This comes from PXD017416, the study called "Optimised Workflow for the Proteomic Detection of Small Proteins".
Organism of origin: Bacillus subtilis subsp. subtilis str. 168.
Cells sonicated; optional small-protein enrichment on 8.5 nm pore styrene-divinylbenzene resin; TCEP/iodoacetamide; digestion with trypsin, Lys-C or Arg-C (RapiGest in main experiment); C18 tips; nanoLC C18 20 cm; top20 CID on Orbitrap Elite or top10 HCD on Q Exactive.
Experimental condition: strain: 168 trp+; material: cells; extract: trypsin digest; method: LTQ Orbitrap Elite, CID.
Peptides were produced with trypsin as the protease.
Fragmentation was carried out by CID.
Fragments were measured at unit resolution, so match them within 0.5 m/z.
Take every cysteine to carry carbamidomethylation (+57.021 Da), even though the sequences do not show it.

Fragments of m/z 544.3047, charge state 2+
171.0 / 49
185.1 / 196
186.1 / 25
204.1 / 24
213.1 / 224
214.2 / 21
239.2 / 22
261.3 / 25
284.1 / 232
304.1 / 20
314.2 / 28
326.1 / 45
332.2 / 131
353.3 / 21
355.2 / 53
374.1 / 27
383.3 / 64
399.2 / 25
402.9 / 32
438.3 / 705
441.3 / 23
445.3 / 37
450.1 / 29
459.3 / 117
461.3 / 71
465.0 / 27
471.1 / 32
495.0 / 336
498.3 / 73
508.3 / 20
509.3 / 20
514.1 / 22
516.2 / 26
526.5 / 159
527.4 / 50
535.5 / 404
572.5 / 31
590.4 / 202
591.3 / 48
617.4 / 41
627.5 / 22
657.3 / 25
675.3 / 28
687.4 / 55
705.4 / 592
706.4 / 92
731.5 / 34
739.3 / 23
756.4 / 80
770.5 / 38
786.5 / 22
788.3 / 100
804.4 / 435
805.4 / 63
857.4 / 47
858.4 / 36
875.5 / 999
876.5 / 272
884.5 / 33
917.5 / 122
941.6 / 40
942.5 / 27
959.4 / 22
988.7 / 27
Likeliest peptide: VLAVDEEKGK
Conf.: almost certain
Mods: none | Molecular formula: C47H82N12O17 | Mass error: +2.5 ppm | Share of listed intensity explained: 80% | Protein match: General stress protein 13 (yugI, P80870) | Location: 62-71 | Protein's organism: Bacillus subtilis | Neutral mass: 1086.595 Da | Order not shown by the fragments: none
Peak assignments:
ion	m/z
y(8)	875.5
y(8)^2	438.3
y(6)	705.4
y(7)	804.4
precursor-H2O^2	535.5
y(9)^2	495.0
y(8) iso1	876.5
b(3)	284.1
b(2)	213.1
y(5)	590.4
a(2)	185.1
y(3)	332.2
y(6) iso1	706.4
b(7)	756.4
b(5)	498.3
y(4)	461.3
b(4)	383.3
y(7) iso1	805.4
y(6)-H2O	687.4
a(4)	355.2
y(5) iso1	591.3
y(8)-H2O	857.4
b(9)	941.6
b(8)	884.5
y(3)-H2O	314.2
y(9)	988.7
b(9) iso1	942.5
y(2)	204.1
y(7)-H2O	786.5
b(6)	627.5